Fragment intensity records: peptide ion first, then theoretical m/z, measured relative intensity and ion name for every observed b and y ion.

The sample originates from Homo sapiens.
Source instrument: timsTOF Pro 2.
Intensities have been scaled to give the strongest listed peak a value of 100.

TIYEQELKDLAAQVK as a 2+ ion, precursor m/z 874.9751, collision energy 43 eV
374.240 100 [y3]
445.277 80 [y4]
744.425 71 [y7]
1120.552 67 [b9]
1233.636 65 [b10]
629.398 61 [y6]
1503.769 55 [b13]
764.346 46 [b6]
1242.705 43 [y11]
877.430 39 [b7]
1602.837 38 [b14]
985.604 37 [y9]
378.202 36 [b3]
507.245 35 [b4]
1371.748 26 [y12]
1005.525 23 [b8]
516.314 22 [y5]
872.520 22 [y8]
215.139 13 [b2]
635.304 13 [b5]
1114.647 12 [y10]
1375.710 10 [b12]

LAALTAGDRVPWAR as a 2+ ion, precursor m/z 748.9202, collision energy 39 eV
784.458 100 [y6]
628.357 73 [y5]
256.166 71 [b3]
1322.722 71 [b13]
369.250 70 [b4]
529.288 67 [y4]
432.235 56 [y3]
968.552 44 [b10]
869.484 42 [b9]
1128.591 26 [y10]
470.297 25 [b5]
713.383 22 [b8]
1027.543 13 [y9]
598.356 11 [b7]

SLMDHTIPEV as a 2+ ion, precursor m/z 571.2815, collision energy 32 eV
344.182 100 [y3]
447.191 93 [b4]
685.297 66 [b6]
798.381 66 [b7]
584.250 66 [b5]
695.372 39 [y6]
457.266 35 [y4]
895.434 28 [b8]
332.164 27 [b3]
941.440 26 [y8]
1054.524 12 [y9]
1024.477 6 [b9]

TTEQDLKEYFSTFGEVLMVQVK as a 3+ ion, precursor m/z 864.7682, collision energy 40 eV
717.433 100 [y6]
473.308 91 [y4]
604.349 89 [y5]
1002.565 68 [y9]
816.501 63 [y7]
945.452 46 [b8]
722.336 45 [b12++]
628.296 41 [b10++]
888.902 40 [b15++]
1149.634 38 [y10]
460.204 37 [b4]
246.181 32 [y2]
575.231 32 [b5]
374.240 32 [y3]
1108.516 31 [b9]
554.761 30 [b9++]
671.812 30 [b11++]
1060.498 30 [b18++]
1255.584 26 [b10]
952.995 24 [y16++]
994.978 21 [b17++]
938.436 20 [b16++]
332.145 19 [b3]
688.315 18 [b6]
1009.537 15 [y17++]
1484.782 14 [y13]
1337.713 14 [y12]
1590.732 14 [b13]
795.870 13 [b13++]
945.544 13 [y8]
1250.681 12 [y11]
816.410 12 [b7]
1342.616 11 [b11]
824.380 7 [b14++]
1647.754 7 [b14]
575.320 5 [y10++]
1443.664 5 [b12]